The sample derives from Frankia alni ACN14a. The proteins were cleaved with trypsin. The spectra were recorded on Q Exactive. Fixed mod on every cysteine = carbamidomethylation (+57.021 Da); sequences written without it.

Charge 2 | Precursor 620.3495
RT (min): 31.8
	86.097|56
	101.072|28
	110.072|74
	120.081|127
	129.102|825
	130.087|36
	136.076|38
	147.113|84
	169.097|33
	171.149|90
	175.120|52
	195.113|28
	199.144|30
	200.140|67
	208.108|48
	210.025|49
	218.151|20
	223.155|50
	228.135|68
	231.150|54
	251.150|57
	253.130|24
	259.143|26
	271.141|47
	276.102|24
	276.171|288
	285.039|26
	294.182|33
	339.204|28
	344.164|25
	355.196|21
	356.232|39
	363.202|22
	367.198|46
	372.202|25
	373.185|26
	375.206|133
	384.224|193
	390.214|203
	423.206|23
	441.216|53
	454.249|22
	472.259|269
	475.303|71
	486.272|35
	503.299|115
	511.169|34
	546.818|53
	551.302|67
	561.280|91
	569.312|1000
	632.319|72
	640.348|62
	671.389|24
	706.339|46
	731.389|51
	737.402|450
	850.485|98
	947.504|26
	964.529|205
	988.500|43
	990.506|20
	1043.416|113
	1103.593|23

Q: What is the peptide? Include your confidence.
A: FKNLPAPPPMK, 99%

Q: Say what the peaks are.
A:
86.097 → imm(L/I)
120.081 → imm(F)
129.102 → y1-H2O
130.087 → y1-NH3
147.113 → y1
169.097 → internal PA
195.113 → internal PP
200.140 → internal NL-CO
228.135 → internal NL
259.143 → b2-NH3
276.171 → b2
356.232 → internal KNL
363.202 → internal PAPP
372.202 → b3-H2O
373.185 → b3-NH3
375.206 → y3
390.214 → b3
423.206 → internal PPPM
454.249 → y4-H2O
472.259 → y4
475.303 → a4
486.272 → b4-NH3
503.299 → b4
546.818 → y10 2+
569.312 → y5
640.348 → y6
671.389 → b6
737.402 → y7
850.485 → y8
947.504 → y9-NH3
964.529 → y9

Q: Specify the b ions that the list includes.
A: b2, b3, b4 and b6.

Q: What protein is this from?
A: Small ribosomal subunit protein bS16 (rpsP, Q0RDP2), residues 83 to 93.